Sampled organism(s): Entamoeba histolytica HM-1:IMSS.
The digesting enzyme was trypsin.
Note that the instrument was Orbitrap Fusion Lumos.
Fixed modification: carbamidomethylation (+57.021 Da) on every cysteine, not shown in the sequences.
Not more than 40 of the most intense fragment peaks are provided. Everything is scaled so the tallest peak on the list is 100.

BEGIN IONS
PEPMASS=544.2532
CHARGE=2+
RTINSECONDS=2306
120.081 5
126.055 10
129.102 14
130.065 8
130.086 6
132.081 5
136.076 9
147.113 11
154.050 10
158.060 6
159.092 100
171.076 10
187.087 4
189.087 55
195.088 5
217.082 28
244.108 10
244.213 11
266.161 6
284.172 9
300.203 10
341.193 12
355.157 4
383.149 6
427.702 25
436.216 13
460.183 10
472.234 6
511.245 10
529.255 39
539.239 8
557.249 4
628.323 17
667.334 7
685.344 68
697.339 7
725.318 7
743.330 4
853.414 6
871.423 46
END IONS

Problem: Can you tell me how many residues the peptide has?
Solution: Residue count: 10.

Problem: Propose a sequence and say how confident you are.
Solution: SEWGVGMGHK
Conf.: secure, 99%

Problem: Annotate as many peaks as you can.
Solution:
147.113 y1
284.172 y2
341.193 y3
472.234 y4
529.255 y5
628.323 y6
685.344 y7
871.423 y8
436.216 y8^2
217.082 b2
460.183 b4
129.102 y1-H2O
130.086 y1-NH3
266.161 y2-H2O
427.702 y8-NH3^2
189.087 a2
195.088 int GH
244.108 int WG
383.149 int GMGH
159.092 imm(W)

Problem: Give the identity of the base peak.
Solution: The identity of the m/z 159.092 peak is imm(W): the immonium ion of tryptophan.

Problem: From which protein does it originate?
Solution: NADP-dependent isopropanol dehydrogenase (ADH1, P35630), residues 285 to 294.

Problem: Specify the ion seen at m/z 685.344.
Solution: m/z 685.344 is labelled y7, which refers to the last 7 residues (GVGMGHK), charge 1+.

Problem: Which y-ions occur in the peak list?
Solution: y1, y2, y3, y4, y5, y6, y7 and y8.